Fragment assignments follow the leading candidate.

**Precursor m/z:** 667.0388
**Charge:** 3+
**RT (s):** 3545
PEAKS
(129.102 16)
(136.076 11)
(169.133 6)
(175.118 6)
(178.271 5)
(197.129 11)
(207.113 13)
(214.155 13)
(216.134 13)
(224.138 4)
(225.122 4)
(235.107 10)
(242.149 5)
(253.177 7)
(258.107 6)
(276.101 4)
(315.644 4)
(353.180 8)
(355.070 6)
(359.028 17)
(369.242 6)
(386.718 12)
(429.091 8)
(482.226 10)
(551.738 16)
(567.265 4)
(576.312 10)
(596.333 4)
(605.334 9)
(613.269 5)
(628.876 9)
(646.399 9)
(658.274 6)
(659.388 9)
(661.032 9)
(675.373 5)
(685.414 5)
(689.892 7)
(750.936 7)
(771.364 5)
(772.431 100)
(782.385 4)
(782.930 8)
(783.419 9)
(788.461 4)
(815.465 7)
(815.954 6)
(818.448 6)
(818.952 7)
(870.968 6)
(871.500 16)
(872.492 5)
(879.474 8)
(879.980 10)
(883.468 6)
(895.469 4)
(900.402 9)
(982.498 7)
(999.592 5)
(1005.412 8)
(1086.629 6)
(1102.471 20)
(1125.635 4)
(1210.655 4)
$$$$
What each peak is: [(175.118, "y1+ +R"), (576.312, "y5+"), (675.373, "y6+ +V"), (772.431, "y7+ +P"), (386.718, "y7++"), (871.500, "y8+ +V"), (999.592, "y9+ +K"), (1086.629, "y10+ +S"), (628.876, "y12++ +GL"), (685.414, "y13++ +L"), (750.936, "y14++ +M"), (815.465, "y15++ +E"), (879.474, "y16++ +Q"), (242.149, "b2+ +QL"), (870.968, "y16-NH3++"), (224.138, "b2-H2O+"), (225.122, "b2-NH3+"), (353.180, "b3-NH3+"), (482.226, "b4-NH3+"), (613.269, "b5-NH3+"), (782.385, "b7-H2O+"), (895.469, "b8-H2O+"), (982.498, "b9-H2O+"), (1210.655, "b11-NH3+"), (605.334, "b11-H2O++"), (818.448, "b15-NH3++"), (214.155, "a2+"), (661.032, "precursor-H2O+++"), (169.133, "internal VP-CO"), (197.129, "internal VP"), (216.134, "internal SK"), (258.107, "internal QE"), (818.952, "b15-NH3++ isotope"), (879.980, "y16++ isotope")]
ID: QLQEMLGLSKVPVTQATR
Posterior probability: 99%
Modified residues: none
Elemental formula: C86H151N25O27S
Theoretical neutral mass: 1998.0932 Da
Backbone bonds with an ion: 12 of 17
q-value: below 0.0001
Protein: Protein transport protein Sec23A (Sec23a, Q01405)
Organism: Mus musculus
Precursor neutral mass: 1998.095 Da

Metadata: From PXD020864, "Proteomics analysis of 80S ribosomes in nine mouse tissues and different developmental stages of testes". The sample is from Mus musculus. Sample details: material: liver; time: adult; extract: 80S ribosome (monosome) proteins. The protease here was trypsin. Precursors were fragmented using HCD; instrument: Orbitrap Fusion Lumos.